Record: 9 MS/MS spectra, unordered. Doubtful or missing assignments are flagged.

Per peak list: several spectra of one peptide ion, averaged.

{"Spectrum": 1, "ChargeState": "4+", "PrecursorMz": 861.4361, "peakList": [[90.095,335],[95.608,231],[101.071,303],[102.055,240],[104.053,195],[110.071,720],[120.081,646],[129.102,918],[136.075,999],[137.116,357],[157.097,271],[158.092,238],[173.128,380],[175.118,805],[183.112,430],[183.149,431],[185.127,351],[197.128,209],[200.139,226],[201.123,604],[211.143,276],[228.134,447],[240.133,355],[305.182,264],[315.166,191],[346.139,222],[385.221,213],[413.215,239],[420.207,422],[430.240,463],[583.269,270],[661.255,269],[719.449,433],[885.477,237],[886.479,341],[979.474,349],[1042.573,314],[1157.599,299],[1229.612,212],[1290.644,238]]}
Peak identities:
305.182 → y3 +GTK
420.207 → y4 +N(+0.98)
583.269 → y5 +Y
979.474 → y9
201.123 → b2 +LS
129.102 → y1-18
183.112 → b2-18
240.133 → b3-18
173.128 → a2
101.071 → imm Q
102.055 → imm E
110.071 → imm H
136.075 → imm Y
Best hit: LSGVEVSGN(+0.98)LAGHSAEIEQLTKIEPGELYN(+0.98)GTK
Assignment confidence: about even

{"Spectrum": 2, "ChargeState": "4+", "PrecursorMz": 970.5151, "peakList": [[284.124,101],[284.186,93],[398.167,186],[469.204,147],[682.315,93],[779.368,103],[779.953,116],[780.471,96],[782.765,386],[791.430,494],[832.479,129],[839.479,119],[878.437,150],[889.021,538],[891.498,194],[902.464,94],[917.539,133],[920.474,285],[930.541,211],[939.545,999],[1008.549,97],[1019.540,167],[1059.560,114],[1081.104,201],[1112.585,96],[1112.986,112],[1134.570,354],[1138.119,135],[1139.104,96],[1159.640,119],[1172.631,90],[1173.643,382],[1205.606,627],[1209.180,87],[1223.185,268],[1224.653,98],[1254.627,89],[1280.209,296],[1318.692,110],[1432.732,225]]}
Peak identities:
791.430 → y7
920.474 → y8 +E
1019.540 → y9 +V
1134.570 → y10 +D
1205.606 → y11 +A
1318.692 → y12 +I
832.479 → b15^2
889.021 → b16^2 +I
939.545 → b17^2 +T
1081.104 → b20^2 +PGE
902.464 → y8-18
930.541 → b17-18^2
284.124 → internal PGE
Best hit: LVNERPATTLRDLLAITPGEN(+0.98)AVN(+0.98)IADVEPASELFK
Assignment confidence: highly likely
Calculated monoisotopic mass: 3878.0313 Da | Matched intensity: 51% | Bonds covered: 10 of 35

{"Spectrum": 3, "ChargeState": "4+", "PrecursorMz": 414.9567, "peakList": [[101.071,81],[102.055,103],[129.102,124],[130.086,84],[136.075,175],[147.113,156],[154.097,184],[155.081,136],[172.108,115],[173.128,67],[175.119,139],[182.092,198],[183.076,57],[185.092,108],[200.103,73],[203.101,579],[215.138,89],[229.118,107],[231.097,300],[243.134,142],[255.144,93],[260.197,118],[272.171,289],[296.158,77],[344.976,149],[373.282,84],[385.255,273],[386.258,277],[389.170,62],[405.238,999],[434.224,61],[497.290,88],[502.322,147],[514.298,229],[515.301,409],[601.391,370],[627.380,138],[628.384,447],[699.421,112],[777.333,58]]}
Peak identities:
147.113 → y1 +K
434.224 → y4 +DTA
777.333 → b6
389.170 → b6^2
129.102 → y1-18
130.086 → y1-17
699.421 → y7-18
102.055 → imm E
136.075 → imm Y
Best hit: MEHELHYIGIDTAK
Assignment confidence: about even

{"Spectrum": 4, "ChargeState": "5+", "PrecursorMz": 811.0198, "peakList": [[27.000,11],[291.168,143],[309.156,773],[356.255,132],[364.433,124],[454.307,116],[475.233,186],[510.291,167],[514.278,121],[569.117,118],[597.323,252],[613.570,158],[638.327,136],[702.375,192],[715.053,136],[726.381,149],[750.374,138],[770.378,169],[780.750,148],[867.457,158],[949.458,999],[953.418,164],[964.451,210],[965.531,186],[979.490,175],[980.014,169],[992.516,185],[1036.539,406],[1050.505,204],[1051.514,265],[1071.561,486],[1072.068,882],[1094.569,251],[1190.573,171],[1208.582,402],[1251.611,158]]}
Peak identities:
949.458 → y8
475.233 → y8^2
1050.505 → y9 +T
1208.582 → y11 +SA
597.323 → b6
867.457 → b8 +NR
979.490 → b17^2
1071.561 → b19^2 +LA
702.375 → internal PQTIYV
1051.514 → y9 13C
1072.068 → b19^2 13C
Best hit: LPSALDNRPLKFEEFEALAPQTIYVSATPGNYELEK
Assignment confidence: about even

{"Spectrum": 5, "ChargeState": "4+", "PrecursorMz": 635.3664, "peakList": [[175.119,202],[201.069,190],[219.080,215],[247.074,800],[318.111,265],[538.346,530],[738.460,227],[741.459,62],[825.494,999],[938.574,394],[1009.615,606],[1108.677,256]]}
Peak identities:
175.119 → y1 +R
538.346 → y4 +HLL
738.460 → y6 +SI
825.494 → y7 +S
938.574 → y8 +I
1009.615 → y9 +A
1108.677 → y10 +V
247.074 → b2 +MD
318.111 → b3 +A
219.080 → a2
Best hit: MDATSLKNKVAASIVAISSIHLLR
Assignment confidence: highly likely
Calculated monoisotopic mass: 2537.4363 Da | Matched intensity: 95% | Bonds covered: 9 of 23

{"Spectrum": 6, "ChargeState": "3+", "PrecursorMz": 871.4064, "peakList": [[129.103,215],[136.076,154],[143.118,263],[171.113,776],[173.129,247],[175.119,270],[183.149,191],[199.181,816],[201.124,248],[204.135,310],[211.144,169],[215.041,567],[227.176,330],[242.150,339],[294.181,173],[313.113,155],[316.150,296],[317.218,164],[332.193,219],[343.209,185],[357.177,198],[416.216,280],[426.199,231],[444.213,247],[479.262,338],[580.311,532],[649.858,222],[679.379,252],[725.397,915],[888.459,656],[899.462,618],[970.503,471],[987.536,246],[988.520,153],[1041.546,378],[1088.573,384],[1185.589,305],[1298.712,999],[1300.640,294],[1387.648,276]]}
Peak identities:
175.119 → y1 +R
227.176 → b2 +LL
199.181 → a2
136.076 → imm Y
Best hit: LLNGSGSADGGFTDHYTLLQM(+15.99)GADR
Assignment confidence: about even

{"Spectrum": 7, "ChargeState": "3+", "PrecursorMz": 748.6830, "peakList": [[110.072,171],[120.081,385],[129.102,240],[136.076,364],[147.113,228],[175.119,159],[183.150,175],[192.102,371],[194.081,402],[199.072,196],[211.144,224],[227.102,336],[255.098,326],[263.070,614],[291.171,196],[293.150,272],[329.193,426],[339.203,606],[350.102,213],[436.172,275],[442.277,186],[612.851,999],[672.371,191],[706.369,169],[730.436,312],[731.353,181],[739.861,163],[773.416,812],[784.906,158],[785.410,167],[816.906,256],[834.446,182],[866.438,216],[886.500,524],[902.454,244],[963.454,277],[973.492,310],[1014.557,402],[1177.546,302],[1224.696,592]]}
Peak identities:
147.113 → y1 +K
816.906 → y15^2
866.438 → y16^2 +V
263.070 → b2 +M(+15.99)D
350.102 → b3 +S
129.102 → y1-18
784.906 → y15-64^2
834.446 → y16-64^2
199.072 → b2-64
110.072 → imm H
136.076 → imm Y
785.410 → y15-64^2 13C
Best hit: M(+15.99)DSYVDLLQSHGGSM(+15.99)IM(+15.99)LAK
Assignment confidence: highly likely
Calculated monoisotopic mass: 2243.0272 Da | Matched intensity: 23% | Bonds covered: 5 of 19

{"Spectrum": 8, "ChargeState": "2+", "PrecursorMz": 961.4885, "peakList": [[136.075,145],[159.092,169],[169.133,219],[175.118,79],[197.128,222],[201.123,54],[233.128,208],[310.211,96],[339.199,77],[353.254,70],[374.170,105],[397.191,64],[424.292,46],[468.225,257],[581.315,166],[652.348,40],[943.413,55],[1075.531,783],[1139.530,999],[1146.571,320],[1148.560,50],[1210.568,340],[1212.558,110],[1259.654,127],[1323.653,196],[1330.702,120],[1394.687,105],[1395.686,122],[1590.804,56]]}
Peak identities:
175.118 → y1 +R
943.413 → y8
1139.530 → y10 +PV
1210.568 → y11 +A
1323.653 → y12 +L
1394.687 → y13 +A
1590.804 → y15 +PV
201.123 → b2 +LS
1075.531 → y10-64
1146.571 → y11-64
1259.654 → y12-64
1330.702 → y13-64
581.315 → b6-18
169.133 → internal PV-28
197.128 → internal PV
136.075 → imm Y
1395.686 → y13 13C
Best hit: LSMPVALAPVGLC(+57.02)GM(+15.99)YAR
Assignment confidence: highly likely
Calculated monoisotopic mass: 1920.9624 Da | Matched intensity: 76% | Bonds covered: 8 of 17

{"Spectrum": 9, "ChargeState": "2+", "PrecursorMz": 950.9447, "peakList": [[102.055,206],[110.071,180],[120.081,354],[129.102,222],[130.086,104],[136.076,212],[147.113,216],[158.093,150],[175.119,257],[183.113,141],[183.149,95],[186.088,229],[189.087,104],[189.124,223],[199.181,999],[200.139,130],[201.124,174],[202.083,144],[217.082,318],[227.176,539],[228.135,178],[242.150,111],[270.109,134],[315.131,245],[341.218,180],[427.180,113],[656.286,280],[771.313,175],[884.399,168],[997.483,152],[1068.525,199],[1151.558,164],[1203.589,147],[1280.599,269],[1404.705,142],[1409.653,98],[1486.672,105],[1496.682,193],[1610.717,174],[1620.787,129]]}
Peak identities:
189.124 → y2 +VA
427.180 → y4 +SE(+21.98)
656.286 → y7 +SAA
771.313 → y8 +D
884.399 → y9 +L
997.483 → y10 +L
1068.525 → y11 +A
227.176 → b2 +LL
341.218 → b3 +N
1151.558 → y12-64
1280.599 → y13-64
1409.653 → y14-64
1496.682 → y15-64
1610.717 → y16-64
199.181 → a2
102.055 → imm E
Best hit: LLNSEEM(+15.99)ALLDSAASEVA plus a sodium ion in place of a proton (+21.982 Da), site not determined
Assignment confidence: almost certain

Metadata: Sample organism: Escherichia coli. MS/MS fragmentation: HCD.